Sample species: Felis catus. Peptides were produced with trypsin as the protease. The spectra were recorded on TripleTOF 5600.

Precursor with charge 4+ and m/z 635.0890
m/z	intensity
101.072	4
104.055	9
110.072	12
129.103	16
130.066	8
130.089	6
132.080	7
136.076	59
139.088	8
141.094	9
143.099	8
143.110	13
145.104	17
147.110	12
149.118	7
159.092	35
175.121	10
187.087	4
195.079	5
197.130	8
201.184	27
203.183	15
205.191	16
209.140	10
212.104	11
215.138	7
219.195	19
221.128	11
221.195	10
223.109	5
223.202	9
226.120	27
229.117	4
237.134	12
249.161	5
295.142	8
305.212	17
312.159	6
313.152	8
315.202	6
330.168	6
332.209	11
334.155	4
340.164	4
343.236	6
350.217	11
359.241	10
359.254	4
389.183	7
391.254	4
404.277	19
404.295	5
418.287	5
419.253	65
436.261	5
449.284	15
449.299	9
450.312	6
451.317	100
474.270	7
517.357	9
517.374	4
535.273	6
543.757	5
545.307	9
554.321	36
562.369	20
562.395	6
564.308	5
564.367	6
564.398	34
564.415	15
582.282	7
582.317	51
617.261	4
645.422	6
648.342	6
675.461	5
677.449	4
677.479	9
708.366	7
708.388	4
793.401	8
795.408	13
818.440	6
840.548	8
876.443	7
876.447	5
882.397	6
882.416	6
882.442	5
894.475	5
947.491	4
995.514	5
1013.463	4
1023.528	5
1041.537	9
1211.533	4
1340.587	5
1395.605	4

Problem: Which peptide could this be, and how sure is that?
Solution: (+304.21)-NYPNTFWMNPQYLIK(+304.21)
Reliability: 99%
Competing matches: none

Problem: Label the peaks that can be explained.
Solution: 451.32: y1, 419.25: b1, 136.08: Y immonium, 582.32: b2, 554.32: a2, 159.09: W immonium, 564.40: y2, 305.21: intact tag, 677.48: y3, 104.06: M immonium, 1041.54: b6, 793.40: b4, 840.55: y4, 389.18: int PQY, 876.45: b5-H2O, 564.31: b2-H2O, 894.48: b5, 1023.53: b6-H2O, 101.07: Q immonium, 391.25: a1

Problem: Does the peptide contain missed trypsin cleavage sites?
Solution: It has none.

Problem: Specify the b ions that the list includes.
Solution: b1, b2, b4, b5 and b6.